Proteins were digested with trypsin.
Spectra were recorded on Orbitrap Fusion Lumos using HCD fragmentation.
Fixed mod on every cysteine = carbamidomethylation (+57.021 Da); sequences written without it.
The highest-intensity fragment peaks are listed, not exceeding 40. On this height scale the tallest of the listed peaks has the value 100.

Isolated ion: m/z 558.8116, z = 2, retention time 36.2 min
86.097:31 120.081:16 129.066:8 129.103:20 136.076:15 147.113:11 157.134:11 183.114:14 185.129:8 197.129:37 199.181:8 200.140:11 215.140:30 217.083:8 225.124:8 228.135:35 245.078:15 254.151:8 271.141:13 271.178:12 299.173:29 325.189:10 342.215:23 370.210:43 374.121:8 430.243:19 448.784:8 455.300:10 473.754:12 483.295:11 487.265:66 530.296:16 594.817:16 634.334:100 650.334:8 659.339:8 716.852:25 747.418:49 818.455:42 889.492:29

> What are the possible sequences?
AGVAAIFGPGTR - 0.99

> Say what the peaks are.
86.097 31 imm L/I
120.081 16 imm F
129.066 8 b2
129.103 20 unknown
136.076 15 unknown
147.113 11 unknown
157.134 11 internal AI-CO
183.114 14 unknown
185.129 8 internal AI
197.129 37 unknown
199.181 8 unknown
200.140 11 a3
215.140 30 unknown
217.083 8 unknown
225.124 8 unknown
228.135 35 b3
245.078 15 unknown
254.151 8 unknown
271.141 13 unknown
271.178 12 a4
299.173 29 b4
325.189 10 unknown
342.215 23 a5
370.210 43 b5
374.121 8 unknown
430.243 19 y4
448.784 8 unknown
455.300 10 a6
473.754 12 unknown
483.295 11 b6
487.265 66 y5
530.296 16 unknown
594.817 16 unknown
634.334 100 y6
650.334 8 unknown
659.339 8 unknown
716.852 25 unknown
747.418 49 y7
818.455 42 y8
889.492 29 y9

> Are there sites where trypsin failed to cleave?
Zero.

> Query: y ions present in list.
y4, y5, y6, y7, y8 and y9.